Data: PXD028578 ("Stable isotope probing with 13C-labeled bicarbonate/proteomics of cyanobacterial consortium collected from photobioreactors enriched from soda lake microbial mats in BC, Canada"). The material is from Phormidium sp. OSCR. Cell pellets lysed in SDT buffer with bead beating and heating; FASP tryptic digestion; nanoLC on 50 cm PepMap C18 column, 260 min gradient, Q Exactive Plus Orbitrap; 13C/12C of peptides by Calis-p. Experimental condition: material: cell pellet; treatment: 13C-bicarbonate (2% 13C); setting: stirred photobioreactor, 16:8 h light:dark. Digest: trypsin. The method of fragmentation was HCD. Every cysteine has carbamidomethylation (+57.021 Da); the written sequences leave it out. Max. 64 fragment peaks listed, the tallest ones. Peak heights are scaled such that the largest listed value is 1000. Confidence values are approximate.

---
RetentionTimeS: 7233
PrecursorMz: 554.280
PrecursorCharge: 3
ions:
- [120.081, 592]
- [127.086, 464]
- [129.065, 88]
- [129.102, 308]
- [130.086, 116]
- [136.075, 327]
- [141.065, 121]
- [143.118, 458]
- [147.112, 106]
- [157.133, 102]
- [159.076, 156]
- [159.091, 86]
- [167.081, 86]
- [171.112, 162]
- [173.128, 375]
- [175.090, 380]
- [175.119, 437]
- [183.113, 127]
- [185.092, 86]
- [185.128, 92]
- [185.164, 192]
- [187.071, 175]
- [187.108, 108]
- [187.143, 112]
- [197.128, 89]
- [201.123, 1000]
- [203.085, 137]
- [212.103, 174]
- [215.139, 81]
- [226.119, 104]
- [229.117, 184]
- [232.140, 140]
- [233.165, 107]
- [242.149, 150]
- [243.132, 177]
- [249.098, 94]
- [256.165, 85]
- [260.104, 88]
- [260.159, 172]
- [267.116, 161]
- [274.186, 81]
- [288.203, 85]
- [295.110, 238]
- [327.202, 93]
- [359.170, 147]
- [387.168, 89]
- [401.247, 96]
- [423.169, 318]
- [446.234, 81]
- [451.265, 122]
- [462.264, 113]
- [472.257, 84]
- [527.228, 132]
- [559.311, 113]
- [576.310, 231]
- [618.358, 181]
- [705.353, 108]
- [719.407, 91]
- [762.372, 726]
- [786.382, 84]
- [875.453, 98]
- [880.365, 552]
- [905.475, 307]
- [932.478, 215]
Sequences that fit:
1. ASAPSMALGIGENSTVR (99%)
Elemental formula: C68H117N21O25S
Calculated monoisotopic mass: 1659.8250 Da
Share of listed intensity explained: 23%
Precursor neutral mass: 1659.818 Da
Stretches of unproven order: A1-S2, A3-L8, S14-T15
Assignments: y1 175.119, y2 274.186, y4 462.264, y5 576.310, y6 705.353, y7 762.372, y8 875.453, y9 932.478, b2 159.076, b9 786.382, b2-H2O 141.065, b3-H2O 212.103, b6-H2O 527.228, internal ALG 242.149, internal APSM 387.168